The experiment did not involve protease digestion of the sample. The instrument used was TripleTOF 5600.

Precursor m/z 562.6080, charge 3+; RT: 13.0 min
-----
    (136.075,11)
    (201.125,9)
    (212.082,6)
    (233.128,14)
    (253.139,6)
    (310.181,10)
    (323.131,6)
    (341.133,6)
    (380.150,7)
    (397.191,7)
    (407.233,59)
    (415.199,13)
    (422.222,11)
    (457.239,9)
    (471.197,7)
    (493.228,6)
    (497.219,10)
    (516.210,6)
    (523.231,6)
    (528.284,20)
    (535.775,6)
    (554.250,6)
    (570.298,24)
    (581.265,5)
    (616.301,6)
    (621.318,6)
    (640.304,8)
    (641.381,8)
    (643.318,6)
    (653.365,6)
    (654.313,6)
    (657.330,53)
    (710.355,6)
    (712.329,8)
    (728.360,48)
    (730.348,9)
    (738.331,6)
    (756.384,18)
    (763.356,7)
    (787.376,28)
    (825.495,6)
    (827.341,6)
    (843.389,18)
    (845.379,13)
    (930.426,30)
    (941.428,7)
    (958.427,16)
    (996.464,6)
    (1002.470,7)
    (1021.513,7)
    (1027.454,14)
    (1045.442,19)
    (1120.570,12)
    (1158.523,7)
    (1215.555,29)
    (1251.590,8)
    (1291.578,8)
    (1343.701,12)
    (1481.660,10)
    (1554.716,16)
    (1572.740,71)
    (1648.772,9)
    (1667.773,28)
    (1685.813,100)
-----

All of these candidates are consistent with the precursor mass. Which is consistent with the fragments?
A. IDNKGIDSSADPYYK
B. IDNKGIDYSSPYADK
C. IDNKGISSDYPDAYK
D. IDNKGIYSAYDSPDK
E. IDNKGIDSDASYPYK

E = IDNKGIDSDASYPYK. b and y ions that find a matching peak: 14 for A, 10 for B, 12 for C, 8 for D and 18 for E.

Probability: 99%
Identified fragments:
136.075 → imm(Y)
201.125 → a2
310.181 → y2
407.233 → y3
415.199 → int. DNKG
422.222 → b8^2
471.197 → b9-NH3^2
523.231 → y9^2
528.284 → b5
570.298 → y4
640.304 → b12^2
641.381 → b6
657.330 → y5
710.355 → y6-H2O
728.360 → y6
756.384 → b7
843.389 → y7
930.426 → y8
941.428 → b9-NH3
958.427 → b9
1027.454 → y9-H2O
1045.442 → y9
1158.523 → y10
1215.555 → y11
1343.701 → y12
1554.716 → y14-H2O
1572.740 → y14
1685.813 → precursor